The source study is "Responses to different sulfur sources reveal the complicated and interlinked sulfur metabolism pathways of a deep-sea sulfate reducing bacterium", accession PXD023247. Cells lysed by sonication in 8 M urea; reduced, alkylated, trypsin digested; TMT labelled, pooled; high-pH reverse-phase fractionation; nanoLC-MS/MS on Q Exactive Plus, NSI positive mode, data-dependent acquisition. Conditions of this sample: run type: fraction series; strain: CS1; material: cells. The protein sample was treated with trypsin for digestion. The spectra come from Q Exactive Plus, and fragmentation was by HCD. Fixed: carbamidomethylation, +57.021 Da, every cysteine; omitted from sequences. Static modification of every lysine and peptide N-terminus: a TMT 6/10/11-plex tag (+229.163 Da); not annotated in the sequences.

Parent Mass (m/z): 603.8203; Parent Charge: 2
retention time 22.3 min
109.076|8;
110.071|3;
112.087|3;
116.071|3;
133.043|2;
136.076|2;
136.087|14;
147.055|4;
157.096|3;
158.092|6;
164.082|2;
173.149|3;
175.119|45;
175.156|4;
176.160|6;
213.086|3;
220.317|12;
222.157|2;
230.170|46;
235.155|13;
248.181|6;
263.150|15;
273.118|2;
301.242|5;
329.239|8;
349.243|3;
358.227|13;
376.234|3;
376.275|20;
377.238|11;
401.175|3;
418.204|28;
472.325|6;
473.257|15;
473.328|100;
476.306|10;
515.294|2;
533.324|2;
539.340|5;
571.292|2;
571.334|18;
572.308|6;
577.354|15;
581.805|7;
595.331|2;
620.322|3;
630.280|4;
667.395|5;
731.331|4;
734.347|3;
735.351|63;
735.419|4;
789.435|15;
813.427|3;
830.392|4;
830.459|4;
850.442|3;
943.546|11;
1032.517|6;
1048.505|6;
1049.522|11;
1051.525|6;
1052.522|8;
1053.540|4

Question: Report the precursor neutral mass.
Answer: Mass (neutral) 1205.626 Da, computed as (m/z − 1.00728) × 2.

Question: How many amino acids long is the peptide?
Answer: 8 amino acid residues.

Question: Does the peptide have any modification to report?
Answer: Negative.

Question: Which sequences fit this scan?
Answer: FVTPDQDR - very likely

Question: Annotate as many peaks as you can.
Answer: {"imm R-17": 112.087, "y1-17": 158.092, "y1": 175.119, "whole tag": 230.170, "y2-17": 273.118, "a1": 349.243, "b1": 377.238, "y3-17": 401.175, "y3": 418.204, "b2": 476.306, "b3": 577.354, "y5": 630.280, "y6": 731.331, "b5": 789.435, "y7": 830.392, "b7": 1032.517}

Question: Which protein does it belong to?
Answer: Transcription-repair-coupling factor (mfd, A0ABX6NC67), residues 945 to 952.

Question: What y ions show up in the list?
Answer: y1, y3, y5, y6 and y7.